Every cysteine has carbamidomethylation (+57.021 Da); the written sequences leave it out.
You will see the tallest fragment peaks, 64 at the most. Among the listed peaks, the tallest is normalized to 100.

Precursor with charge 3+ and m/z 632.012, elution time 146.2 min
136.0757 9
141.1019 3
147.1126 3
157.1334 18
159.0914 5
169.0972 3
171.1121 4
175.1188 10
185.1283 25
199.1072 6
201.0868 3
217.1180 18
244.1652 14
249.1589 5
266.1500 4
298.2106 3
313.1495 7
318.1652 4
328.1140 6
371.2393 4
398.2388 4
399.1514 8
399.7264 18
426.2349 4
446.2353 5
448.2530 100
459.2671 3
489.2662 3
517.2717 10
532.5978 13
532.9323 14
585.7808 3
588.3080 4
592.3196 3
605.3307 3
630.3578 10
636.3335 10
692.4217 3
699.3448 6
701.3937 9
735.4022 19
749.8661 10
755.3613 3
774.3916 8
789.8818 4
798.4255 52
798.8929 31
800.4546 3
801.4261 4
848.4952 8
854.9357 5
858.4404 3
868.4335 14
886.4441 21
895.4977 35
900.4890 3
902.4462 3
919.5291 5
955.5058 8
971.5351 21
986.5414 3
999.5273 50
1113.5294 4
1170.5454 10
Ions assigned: 175.1188 y1 +R | 446.2353 y4 +AAE | 517.2717 y5 +A | 630.3578 y6 +L | 701.3937 y7 +A | 399.7264 y8++ +P | 895.4977 y9 +P | 448.2530 y9++ | 185.1283 b2 +AI | 886.4441 b8 | 999.5273 b9 +L | 868.4335 b8-H2O | 157.1334 a2 | 971.5351 a9 | 141.1019 internal-PA-CO | 169.0972 internal-PA | 201.0868 internal-AE | 266.1500 internal-PPA
Leading candidate: AIMRPESTLPPALAAAER
Assignment confidence: secure, 99%
Calculated monoisotopic mass: 1893.0142 Da
Share of listed intensity explained: 50%
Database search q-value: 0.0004
Measured neutral mass: 1893.014 Da
Residues the ladder does not order: A1-I2, M3-T8, A15-E17
Likely interfering peptide: ESEAIVFNLDK (2+, m/z 632.82): 147.1126 y1 | 489.2662 y4 | 636.3335 y5 | 735.4022 y6 | 919.5291 y8

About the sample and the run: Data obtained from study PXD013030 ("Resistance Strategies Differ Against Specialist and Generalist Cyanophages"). Sample details: organism: Synechococcus; treatment: uninfected. Digestion enzyme: trypsin. Instrument: Q Exactive (fragmentation by HCD).